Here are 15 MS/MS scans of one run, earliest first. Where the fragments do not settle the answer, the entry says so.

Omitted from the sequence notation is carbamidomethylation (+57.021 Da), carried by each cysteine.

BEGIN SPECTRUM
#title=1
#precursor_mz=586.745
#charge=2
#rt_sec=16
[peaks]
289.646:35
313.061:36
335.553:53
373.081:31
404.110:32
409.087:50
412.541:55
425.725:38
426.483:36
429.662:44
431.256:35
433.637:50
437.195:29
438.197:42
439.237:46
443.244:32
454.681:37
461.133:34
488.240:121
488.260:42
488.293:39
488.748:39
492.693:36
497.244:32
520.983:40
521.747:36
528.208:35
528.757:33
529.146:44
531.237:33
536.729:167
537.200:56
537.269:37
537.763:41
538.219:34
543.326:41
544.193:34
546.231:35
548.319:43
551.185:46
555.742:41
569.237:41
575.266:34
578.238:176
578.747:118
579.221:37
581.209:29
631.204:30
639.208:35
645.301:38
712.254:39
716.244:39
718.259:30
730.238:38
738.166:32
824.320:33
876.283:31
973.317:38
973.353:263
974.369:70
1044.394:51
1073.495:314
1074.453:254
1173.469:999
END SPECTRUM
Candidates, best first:
#1 KAPSASDS[+79.9663]DSK 45%
#2 KAPSASDSDS[+79.9663]K 15%
#3 KAPSAS[+79.9663]DSDSK 15%
#4 KAPS[+79.9663]ASDSDSK 15%
Protein match: Hepatoma-derived growth factor-related protein 2 (HDGFL2, Q7Z4V5) | Observed mass: 1171.475 Da
Peaks accounted for (top candidate): {"y9-98(2+)": 438.197, "prec-98(2+)": 537.763, "prec-17(2+)": 578.238, "y5": 631.204, "b8": 824.320, "y8": 876.283, "y9": 973.353, "y10": 1044.394}

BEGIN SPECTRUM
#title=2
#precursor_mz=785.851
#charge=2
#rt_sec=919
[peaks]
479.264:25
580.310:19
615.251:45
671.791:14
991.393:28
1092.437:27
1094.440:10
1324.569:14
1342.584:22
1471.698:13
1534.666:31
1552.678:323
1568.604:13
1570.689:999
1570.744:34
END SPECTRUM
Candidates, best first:
#1 EVLHTTY[+79.9663]QSQER 80%
#2 EVLHTTYQS[+79.9663]QER 5%
Protein match: Nuclear prelamin A recognition factor (NARF, Q9UHQ1) | Observed mass: 1569.687 Da
Peaks accounted for (top candidate): {"b4": 479.264, "b5": 580.310, "y9(2+)": 615.251, "y10(2+)": 671.791, "y7": 991.393, "y8": 1092.437, "y10-18": 1324.569, "y10": 1342.584, "prec": 1570.689}

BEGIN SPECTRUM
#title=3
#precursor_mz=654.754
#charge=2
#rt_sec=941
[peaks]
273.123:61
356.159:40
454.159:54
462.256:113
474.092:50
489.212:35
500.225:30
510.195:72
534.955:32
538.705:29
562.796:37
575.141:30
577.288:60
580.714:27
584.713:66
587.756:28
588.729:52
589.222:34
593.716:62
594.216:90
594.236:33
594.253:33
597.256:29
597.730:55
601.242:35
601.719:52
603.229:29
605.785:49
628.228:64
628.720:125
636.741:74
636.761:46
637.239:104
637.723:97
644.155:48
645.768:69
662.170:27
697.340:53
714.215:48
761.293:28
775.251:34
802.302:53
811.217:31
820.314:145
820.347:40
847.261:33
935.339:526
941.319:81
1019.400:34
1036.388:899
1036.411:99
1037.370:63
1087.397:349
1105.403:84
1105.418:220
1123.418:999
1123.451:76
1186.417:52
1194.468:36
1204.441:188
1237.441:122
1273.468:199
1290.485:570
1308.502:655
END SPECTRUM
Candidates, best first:
#1 NASKPS[+79.9663]SS[+79.9663]TNR 25%
#2 NASKPS[+79.9663]S[+79.9663]STNR 20%
#3 NASKPS[+79.9663]SST[+79.9663]NR 15%
#4 NASKPSS[+79.9663]S[+79.9663]TNR 5%
Observed mass: 1307.493 Da
Peaks accounted for (top candidate): {"b3": 273.123, "y10-18(2+)": 588.729, "y10-17(2+)": 589.222, "y10(2+)": 597.730, "y8": 1036.388, "b10-98": 1036.411, "y9-18": 1105.403, "y9": 1123.418, "y10": 1194.468, "prec": 1308.502}

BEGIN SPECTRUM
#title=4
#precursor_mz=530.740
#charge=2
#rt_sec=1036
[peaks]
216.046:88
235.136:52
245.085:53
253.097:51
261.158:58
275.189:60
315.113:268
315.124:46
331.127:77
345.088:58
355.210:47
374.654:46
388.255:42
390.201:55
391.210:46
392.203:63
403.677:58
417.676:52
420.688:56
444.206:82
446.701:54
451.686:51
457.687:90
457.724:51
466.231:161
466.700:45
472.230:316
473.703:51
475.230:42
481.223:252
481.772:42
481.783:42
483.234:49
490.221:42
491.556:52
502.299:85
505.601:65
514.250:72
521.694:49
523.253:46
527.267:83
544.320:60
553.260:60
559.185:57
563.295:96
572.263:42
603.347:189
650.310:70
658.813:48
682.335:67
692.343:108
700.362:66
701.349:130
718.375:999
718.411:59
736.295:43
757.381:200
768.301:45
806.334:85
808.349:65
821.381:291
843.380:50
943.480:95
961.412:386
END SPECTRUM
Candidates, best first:
#1 Y[+79.9663]VDTNLQK 99%
PTMs: phosphorylation on Y1 | Monoisotopic mass: 1059.4638 Da | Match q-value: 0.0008 | Protein match: Mortality factor 4-like protein 1 (MORF4L1, Q9UBU8) | Observed mass: 1059.465 Da
Peaks accounted for: {"a2": 315.113, "int. DTN": 331.127, "y3": 388.255, "y4": 502.299, "b4": 559.185, "y5": 603.347, "y6-18": 700.362, "y6-17": 701.349, "y6": 718.375, "b6-18": 768.301}

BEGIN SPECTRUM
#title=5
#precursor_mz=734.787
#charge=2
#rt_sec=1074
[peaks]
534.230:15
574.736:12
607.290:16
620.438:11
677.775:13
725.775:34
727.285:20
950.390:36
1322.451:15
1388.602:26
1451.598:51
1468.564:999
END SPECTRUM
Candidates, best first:
#1 DRDFTAEDY[+79.9663]EK 90%
PTMs: phosphorylation on Y9 | Monoisotopic mass: 1467.5555 Da | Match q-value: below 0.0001 | Protein match: Inositol hexakisphosphate and diphosphoinositol-pentakisphosphate kinase 2 (PPIP5K2, O43314) | Observed mass: 1467.559 Da
Peaks accounted for: {"b4": 534.230, "prec-18(2+)": 725.775, "b8": 950.390, "b10": 1322.451, "prec": 1468.564}

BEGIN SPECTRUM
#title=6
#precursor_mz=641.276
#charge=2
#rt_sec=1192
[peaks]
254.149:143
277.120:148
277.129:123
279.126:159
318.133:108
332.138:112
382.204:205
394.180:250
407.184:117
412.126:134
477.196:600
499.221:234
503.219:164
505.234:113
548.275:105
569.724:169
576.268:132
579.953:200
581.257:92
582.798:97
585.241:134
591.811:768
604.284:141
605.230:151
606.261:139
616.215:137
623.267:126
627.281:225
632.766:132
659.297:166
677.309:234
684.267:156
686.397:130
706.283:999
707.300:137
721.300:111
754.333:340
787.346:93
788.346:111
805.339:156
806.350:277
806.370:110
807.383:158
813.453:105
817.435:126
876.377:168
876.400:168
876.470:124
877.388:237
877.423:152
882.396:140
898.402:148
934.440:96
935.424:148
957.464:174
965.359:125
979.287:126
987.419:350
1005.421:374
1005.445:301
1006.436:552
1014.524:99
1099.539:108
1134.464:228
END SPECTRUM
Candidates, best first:
#1 FEEAVTSY[+79.9663]QK 99%
PTMs: phosphorylation on Y8 | Monoisotopic mass: 1280.5326 Da | Protein match: Small glutamine-rich tetratricopeptide repeat-containing protein beta (SGTB, Q96EQ0) | Observed mass: 1280.537 Da
Peaks accounted for: {"b2": 277.120, "y6-18(2+)": 394.180, "b4": 477.196, "y8(2+)": 503.219, "b5": 576.268, "y4": 605.230, "prec-17(2+)": 632.766, "b6-18": 659.297, "b6": 677.309, "y5": 706.283, "y6-18": 787.346, "y6": 805.339, "y7": 876.377, "y8-18": 987.419, "y8": 1005.421, "y9": 1134.464}

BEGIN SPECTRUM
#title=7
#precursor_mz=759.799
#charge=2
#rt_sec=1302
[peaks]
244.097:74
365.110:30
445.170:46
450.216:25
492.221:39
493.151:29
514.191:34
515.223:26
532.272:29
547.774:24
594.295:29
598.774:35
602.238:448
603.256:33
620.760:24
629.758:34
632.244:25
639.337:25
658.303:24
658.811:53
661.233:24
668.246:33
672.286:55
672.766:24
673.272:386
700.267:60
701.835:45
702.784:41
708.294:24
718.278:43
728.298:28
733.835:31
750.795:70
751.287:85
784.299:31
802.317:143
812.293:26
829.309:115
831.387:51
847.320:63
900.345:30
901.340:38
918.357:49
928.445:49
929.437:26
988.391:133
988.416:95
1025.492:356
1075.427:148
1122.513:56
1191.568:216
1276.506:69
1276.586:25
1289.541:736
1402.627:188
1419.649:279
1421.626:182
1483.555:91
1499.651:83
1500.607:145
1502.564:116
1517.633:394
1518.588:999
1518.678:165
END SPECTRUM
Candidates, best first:
#1 NQGGSSWEAPY[+79.9663]SR 90%
PTMs: phosphorylation on Y11 | Monoisotopic mass: 1517.5936 Da | Protein match: DBIRD complex subunit ZNF326 (ZNF326, Q5BKZ1) | Observed mass: 1517.583 Da
Peaks accounted for: {"b6-17": 514.191, "y4": 602.238, "y5": 673.272, "b7-17": 700.267, "y12(2+)": 702.784, "prec-18(2+)": 750.795, "prec-17(2+)": 751.287, "y6-18": 784.299, "y6": 802.317, "b8-17": 829.309, "b9-17": 900.345, "y7": 988.391, "y8": 1075.427, "y11": 1276.506}

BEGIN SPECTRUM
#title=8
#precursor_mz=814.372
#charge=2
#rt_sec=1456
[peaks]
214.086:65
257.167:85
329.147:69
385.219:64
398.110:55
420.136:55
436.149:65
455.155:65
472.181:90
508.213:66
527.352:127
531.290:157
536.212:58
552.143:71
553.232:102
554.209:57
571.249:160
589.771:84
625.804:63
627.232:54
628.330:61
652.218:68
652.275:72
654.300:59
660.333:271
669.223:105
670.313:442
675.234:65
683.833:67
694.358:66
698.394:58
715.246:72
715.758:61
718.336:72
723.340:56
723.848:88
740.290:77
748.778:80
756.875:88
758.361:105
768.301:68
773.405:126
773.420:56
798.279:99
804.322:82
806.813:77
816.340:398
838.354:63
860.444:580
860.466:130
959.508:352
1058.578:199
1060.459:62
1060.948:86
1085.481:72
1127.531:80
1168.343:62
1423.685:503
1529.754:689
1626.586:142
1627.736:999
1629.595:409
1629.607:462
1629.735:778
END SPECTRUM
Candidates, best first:
#1 S[+79.9663]GSNGSVVSLEQQQK 50%
#2 SGS[+79.9663]NGSVVSLEQQQK 30%
#3 SGSNGS[+79.9663]VVSLEQQQK 15%
Protein match: Kinesin-like protein KIF7 (KIF7, Q2M1P5) | Observed mass: 1626.729 Da
Peaks accounted for (top candidate): {"b3-98": 214.086, "y3-18": 385.219, "b6-98": 472.181, "y4": 531.290, "b6-18": 552.143, "b7-98": 571.249, "y5": 660.333, "b7": 669.223, "b8-98": 670.313, "b8": 768.301, "y6": 773.420, "y7": 860.444, "y8": 959.508, "y9": 1058.578, "b12-98": 1127.531, "prec": 1627.736}

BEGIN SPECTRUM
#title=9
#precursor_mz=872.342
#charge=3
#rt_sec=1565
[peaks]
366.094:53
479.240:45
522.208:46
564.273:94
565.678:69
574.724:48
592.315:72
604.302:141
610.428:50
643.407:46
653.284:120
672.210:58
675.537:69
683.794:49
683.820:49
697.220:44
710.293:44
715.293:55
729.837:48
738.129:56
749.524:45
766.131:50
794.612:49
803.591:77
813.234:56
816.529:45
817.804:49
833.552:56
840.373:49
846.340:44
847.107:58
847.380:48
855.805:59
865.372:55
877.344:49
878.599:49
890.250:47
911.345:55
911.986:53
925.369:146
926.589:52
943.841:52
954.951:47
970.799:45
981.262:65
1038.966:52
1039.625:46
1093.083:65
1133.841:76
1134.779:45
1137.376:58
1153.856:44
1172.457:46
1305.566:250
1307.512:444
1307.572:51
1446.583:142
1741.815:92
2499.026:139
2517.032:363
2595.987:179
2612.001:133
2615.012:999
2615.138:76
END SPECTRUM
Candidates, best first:
#1 KLDFNS[+79.9663]PGGSS[+79.9663]PVENSDCSTNSR 25%
#2 KLDFNS[+79.9663]PGGSSPVENS[+79.9663]DCSTNSR 10%
#3 KLDFNS[+79.9663]PGGS[+79.9663]SPVENSDCSTNSR 5%
#4 KLDFNSPGGSS[+79.9663]PVENS[+79.9663]DCSTNSR 5%
Observed mass: 2614.004 Da
Peaks accounted for (top candidate): {"y5": 564.273, "b13": 1446.583, "prec": 2615.012}

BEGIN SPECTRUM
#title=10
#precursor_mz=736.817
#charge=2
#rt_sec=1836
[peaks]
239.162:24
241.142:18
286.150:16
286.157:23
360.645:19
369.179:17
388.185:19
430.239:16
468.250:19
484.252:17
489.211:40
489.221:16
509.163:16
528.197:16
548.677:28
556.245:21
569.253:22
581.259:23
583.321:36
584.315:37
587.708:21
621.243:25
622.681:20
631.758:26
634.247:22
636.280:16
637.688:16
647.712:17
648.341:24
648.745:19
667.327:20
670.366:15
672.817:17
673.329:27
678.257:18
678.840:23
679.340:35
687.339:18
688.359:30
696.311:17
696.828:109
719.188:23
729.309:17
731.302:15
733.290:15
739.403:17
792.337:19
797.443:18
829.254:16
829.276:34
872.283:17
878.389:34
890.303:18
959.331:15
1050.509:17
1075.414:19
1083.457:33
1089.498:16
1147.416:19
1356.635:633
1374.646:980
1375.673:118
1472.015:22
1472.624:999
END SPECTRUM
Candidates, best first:
#1 REPTVS[+79.9663]SFY[+79.9663]VK 75%
#2 REPTVSS[+79.9663]FY[+79.9663]VK 15%
Protein match: Nucleolar complex protein 4 homolog (NOC4L, Q9BVI4) | Observed mass: 1471.619 Da
Peaks accounted for (top candidate): {"b2": 286.150, "b4": 484.252, "y3": 489.211, "b5": 583.321, "y4": 636.280, "b6-17": 733.290, "y6-98": 792.337, "y6": 890.303, "y9-98": 1089.498, "prec": 1472.624}

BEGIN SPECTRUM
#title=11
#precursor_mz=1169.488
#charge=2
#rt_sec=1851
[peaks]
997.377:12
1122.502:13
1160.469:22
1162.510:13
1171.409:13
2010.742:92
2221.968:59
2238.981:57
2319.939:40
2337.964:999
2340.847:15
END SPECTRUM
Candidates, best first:
#1 DTTVISHS[+79.9663]PNTSY[+79.9663]DTALEAR 15%
#2 DTTVISHS[+79.9663]PNTS[+79.9663]YDTALEAR 5%
#3 DTTVISHS[+79.9663]PNTSYDT[+79.9663]ALEAR 5%
Observed mass: 2336.961 Da
Peaks accounted for (top candidate): {"prec-18(2+)": 1160.469, "prec": 2337.964}

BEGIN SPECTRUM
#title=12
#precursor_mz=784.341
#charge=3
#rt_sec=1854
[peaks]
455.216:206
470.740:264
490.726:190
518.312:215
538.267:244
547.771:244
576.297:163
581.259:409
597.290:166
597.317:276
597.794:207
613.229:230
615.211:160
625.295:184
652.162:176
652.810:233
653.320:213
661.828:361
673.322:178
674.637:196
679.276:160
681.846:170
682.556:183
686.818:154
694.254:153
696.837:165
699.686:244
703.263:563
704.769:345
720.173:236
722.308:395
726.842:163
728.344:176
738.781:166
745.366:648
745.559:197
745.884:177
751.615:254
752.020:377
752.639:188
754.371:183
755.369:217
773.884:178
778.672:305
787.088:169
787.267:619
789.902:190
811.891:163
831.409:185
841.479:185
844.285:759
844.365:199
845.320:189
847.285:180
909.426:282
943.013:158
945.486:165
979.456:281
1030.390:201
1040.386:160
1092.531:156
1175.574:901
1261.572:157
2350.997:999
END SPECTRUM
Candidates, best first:
#1 DHTPSQELALTQSVGGDS[+79.9663]SADR 55%
#2 DHTPSQELALTQSVGGDSS[+79.9663]ADR 35%
Protein match: N(6)-adenosine-methyltransferase catalytic subunit METTL3 (METTL3, Q86U44) | Observed mass: 2350.001 Da
Peaks accounted for (top candidate): {"y12-98(2+)": 581.259, "b11(2+)": 597.290, "b11(2+) isotope": 597.794, "y5": 615.211, "b12-17(2+)": 652.810, "y14-98(2+)": 673.322, "y14(2+)": 722.308, "b14-18(2+)": 745.366, "b14(2+)": 754.371, "b15-18(2+)": 773.884, "prec-17(3+)": 778.672, "y7": 787.267, "y8": 844.285, "b9": 979.456, "y10": 1030.390, "b10": 1092.531, "b11-18": 1175.574}

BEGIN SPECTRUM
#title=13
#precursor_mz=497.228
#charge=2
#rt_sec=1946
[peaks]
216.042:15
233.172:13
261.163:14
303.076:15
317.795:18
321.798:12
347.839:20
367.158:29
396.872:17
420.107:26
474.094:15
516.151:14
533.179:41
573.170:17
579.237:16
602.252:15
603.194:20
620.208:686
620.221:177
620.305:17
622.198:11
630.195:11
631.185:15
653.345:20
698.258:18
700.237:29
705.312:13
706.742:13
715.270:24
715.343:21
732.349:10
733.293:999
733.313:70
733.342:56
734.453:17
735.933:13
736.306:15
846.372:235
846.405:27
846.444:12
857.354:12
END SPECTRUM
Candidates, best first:
#1 FLISY[+79.9663]DR 99%
PTMs: phosphorylation on Y5 | Monoisotopic mass: 992.4368 Da | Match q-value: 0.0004 | Protein match: Phosphatidylinositol 5-phosphate 4-kinase type-2 gamma (PIP4K2C, Q8TBX8) | Observed mass: 992.441 Da
Peaks accounted for: {"Imm-Y(ph)": 216.042, "b2": 261.163, "y3-17": 516.151, "y3": 533.179, "y4": 620.208, "y5-18": 715.270, "y5": 733.293, "y6": 846.372}

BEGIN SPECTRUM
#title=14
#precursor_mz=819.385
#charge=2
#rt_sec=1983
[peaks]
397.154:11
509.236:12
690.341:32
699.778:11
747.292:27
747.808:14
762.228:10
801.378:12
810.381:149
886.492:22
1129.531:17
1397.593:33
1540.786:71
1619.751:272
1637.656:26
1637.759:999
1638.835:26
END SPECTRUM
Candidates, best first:
#1 EEHIY[+79.9663]PTIIGTER 90%
PTMs: phosphorylation on Y5 | Monoisotopic mass: 1636.7498 Da | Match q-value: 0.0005 | Protein match: Pseudouridylate synthase 1 homolog (PUS1, Q9Y606) | Observed mass: 1636.755 Da
Peaks accounted for: {"b4": 509.236, "y11(2+)": 690.341, "prec-18(2+)": 810.381, "y8": 886.492, "y9": 1129.531, "prec": 1637.759}

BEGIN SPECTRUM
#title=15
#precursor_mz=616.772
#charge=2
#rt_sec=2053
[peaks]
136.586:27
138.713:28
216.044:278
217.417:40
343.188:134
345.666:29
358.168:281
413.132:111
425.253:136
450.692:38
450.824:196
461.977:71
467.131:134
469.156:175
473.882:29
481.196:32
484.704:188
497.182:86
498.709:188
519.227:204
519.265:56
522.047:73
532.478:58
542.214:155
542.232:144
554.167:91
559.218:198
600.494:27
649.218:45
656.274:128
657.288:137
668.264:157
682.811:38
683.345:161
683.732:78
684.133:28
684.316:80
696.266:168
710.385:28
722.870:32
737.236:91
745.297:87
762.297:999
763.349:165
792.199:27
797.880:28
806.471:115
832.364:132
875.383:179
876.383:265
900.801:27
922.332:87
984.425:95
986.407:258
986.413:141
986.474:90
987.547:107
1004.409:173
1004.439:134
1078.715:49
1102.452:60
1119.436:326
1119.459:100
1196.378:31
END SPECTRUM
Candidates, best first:
#1 LDELY[+79.9663]GTWR 98%
PTMs: phosphorylation on Y5 | Monoisotopic mass: 1231.5275 Da | Protein match: Large ribosomal subunit protein uL4 (RPL4, P36578) | Observed mass: 1231.529 Da
Peaks accounted for: {"Imm-Y(ph)": 216.044, "y2-18": 343.188, "y4": 519.265, "b5-18": 696.266, "y5": 762.297, "y6": 875.383, "y7-18": 986.413, "y7": 1004.439, "y8": 1119.459}

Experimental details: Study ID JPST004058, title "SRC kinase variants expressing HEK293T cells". Species: Homo sapiens. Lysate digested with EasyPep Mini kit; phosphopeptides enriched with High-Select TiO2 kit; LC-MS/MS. Sample conditions: strain: HEK293T; material: cell lysate; extract: TiO2 phosphopeptide enrichment. The proteins were cleaved with trypsin.